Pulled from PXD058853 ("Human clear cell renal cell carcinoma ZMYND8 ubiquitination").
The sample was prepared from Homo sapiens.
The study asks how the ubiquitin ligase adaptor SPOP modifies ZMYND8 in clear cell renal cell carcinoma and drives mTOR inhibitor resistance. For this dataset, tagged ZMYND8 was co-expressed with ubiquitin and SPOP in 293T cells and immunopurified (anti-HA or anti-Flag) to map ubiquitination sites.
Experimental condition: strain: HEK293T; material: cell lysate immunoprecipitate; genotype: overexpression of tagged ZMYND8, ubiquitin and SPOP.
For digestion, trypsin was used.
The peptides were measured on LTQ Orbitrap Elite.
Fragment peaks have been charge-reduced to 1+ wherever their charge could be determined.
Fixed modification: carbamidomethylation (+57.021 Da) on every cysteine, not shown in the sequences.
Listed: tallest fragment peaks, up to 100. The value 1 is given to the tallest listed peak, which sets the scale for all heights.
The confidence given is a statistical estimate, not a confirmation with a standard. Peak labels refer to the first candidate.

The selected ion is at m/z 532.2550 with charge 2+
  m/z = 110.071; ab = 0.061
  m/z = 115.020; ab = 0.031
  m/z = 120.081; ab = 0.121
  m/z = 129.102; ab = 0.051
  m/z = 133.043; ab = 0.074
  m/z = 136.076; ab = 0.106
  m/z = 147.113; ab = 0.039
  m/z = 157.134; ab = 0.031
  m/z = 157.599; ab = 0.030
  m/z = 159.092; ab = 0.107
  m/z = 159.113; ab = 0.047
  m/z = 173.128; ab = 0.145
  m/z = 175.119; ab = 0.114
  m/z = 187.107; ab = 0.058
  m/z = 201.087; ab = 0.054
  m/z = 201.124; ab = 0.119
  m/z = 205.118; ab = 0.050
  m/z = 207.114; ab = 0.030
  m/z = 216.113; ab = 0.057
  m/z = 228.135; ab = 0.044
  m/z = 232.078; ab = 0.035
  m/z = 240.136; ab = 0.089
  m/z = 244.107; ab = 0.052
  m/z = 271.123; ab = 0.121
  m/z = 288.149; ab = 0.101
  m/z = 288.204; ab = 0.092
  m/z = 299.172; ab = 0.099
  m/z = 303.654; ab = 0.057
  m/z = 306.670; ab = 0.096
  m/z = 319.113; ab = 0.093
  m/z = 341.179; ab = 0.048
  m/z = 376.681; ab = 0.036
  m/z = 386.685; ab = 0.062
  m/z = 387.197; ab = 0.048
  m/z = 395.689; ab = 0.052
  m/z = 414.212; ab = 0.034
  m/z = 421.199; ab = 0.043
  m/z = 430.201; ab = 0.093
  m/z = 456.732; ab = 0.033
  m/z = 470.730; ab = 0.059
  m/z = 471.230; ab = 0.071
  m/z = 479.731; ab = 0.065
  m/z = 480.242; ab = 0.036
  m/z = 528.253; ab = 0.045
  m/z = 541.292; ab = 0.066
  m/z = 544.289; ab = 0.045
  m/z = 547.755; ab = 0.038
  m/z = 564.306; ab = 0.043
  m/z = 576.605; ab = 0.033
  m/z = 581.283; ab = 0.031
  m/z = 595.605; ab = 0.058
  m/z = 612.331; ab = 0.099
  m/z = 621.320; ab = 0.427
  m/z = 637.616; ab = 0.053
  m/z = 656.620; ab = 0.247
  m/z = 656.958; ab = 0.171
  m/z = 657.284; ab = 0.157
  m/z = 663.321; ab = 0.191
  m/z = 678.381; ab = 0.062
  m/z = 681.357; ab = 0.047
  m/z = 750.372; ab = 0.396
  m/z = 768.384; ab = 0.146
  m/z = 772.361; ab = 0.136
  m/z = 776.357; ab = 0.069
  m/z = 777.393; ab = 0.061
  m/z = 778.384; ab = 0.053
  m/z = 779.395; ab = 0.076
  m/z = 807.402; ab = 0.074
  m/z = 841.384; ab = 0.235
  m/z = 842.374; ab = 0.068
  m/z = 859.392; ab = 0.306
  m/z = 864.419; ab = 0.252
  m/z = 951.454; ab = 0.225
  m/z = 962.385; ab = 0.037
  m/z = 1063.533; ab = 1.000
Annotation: 205.118 -> y2+ | 776.357 -> y8+ | 288.149 -> b2+ | 541.292 -> b5+ | 612.331 -> b6+ | 306.670 -> b6++ | 772.361 -> b7+ | 386.685 -> b7++ | 859.392 -> b8+ | 430.201 -> b8++ | 479.731 -> b9++ | 187.107 -> y2-H2O+ | 271.123 -> b2-NH3+ | 841.384 -> b8-H2O+ | 842.374 -> b8-NH3+ | 421.199 -> b8-H2O++ | 470.730 -> b9-H2O++ | 228.135 -> internal GVA | 133.043 -> C(cam) immonium
Putative peptide: MRPGVACSVS (prob. 99%)
Molecular formula: C42H74N14O14S2
Precursor error: +0.4 ppm
Matched intensity: 24%
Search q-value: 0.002
Source protein: Large ribosomal subunit protein uL6 (RPL9, P32969)
Species: Homo sapiens
Observed mass: 1062.495 Da
Termini: one end was not made by the enzyme
Residues whose order the peaks leave open: M1-R2, P3-V5